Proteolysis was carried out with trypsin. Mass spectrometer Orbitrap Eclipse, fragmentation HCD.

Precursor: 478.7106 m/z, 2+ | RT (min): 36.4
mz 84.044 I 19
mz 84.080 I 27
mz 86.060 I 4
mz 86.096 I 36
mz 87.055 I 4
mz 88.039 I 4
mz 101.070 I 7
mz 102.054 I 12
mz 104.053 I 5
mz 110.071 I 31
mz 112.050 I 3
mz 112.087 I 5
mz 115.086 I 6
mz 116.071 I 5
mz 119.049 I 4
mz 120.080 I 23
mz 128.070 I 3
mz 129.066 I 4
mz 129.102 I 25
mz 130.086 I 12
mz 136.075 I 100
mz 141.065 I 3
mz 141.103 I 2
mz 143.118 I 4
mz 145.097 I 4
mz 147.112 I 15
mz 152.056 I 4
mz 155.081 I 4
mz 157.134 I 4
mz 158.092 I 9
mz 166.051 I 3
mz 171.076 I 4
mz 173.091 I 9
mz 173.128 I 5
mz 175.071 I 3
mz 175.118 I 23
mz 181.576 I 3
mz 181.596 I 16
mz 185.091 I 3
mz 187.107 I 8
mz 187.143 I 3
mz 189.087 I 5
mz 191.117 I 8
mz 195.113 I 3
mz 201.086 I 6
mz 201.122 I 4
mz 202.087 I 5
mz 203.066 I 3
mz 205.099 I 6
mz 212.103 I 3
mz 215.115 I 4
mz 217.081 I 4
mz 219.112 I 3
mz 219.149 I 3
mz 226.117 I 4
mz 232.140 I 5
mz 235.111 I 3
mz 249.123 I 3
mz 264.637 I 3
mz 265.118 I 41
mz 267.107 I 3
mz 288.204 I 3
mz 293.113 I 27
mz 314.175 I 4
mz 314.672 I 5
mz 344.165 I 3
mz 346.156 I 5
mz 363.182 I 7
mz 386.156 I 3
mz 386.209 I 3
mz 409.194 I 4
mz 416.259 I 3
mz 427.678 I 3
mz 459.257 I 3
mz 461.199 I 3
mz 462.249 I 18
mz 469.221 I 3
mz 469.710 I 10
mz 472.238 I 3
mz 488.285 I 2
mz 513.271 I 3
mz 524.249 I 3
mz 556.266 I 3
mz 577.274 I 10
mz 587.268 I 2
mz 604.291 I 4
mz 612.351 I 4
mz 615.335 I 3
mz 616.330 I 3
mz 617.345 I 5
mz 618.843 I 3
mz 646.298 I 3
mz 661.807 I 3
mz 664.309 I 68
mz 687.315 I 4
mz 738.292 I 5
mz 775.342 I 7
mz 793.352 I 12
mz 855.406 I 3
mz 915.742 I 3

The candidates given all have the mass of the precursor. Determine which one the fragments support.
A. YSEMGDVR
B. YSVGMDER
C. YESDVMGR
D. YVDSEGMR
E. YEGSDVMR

Which one? C, YESDVMGR. A count of matched b and y ions gives 3 for A, 2 for B, 8 for C, 3 for D and 4 for E.

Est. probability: 0.99
Labelled peaks:
- y1, 175.12
- y2, 232.14
- y3, 363.18
- y4, 462.25
- y5, 577.27
- y6, 664.31
- y7, 793.35
- b2, 293.11
- y1-17, 158.09
- y2-17, 215.12
- y3-17, 346.16
- y6-18, 646.30
- y7-18, 775.34
- a2, 265.12
- precursor-18^2, 469.71
- int. SD-28, 175.07
- int. ES-28, 189.09
- int. SD, 203.07
- int. ES, 217.08
- imm E-18, 84.04
- imm D, 88.04
- imm E, 102.05
- imm M, 104.05
- imm R-17, 112.09
- imm Y, 136.08